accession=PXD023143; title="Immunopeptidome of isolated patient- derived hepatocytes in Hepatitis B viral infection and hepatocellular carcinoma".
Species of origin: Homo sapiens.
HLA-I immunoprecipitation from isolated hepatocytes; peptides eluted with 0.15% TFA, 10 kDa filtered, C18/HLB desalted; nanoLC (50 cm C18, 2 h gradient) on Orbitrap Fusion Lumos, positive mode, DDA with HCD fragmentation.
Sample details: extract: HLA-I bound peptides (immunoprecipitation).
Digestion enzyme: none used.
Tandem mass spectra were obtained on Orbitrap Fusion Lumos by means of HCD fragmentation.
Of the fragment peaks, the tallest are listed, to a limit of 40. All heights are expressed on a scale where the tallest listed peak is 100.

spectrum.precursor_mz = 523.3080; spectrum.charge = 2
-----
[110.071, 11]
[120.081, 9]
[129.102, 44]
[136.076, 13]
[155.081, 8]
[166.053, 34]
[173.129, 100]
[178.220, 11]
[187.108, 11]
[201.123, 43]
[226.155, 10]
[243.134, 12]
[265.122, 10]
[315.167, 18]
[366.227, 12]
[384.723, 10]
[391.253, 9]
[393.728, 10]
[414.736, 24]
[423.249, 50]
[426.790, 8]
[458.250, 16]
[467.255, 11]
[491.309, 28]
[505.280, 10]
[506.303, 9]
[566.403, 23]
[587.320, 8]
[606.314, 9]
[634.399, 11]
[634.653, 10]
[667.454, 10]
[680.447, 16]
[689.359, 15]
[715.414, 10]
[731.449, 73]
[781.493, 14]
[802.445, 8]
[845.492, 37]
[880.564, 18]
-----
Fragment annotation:
y1 166.053
y2 265.122
y4 506.303
y5 634.399
y6 731.449
y6^2 366.227
y7 845.492
y7^2 423.249
b2 201.123
b3 315.167
b7 781.493
b7^2 391.253
b8 880.564
y6-CH4SO 667.454
y7-NH3^2 414.736
a2 173.129
prec-CH4SO^2 491.309
internal PK 226.155
internal PKKLV 566.403
Peptide call: SINPKKLVM[Oxidation] (0.99)
Modifications: oxidation on M9; Formula: C46H84N12O13S; Monoisotopic mass: 1044.6002 Da; Intensity explained: 67%; Bonds covered: 6 of 8; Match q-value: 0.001; Protein match: Di-N-acetylchitobiase (CTBS, Q01459); Residues: 241-249; Protein's organism: Homo sapiens; Residues the ladder does not order: S1-I2, K6-L7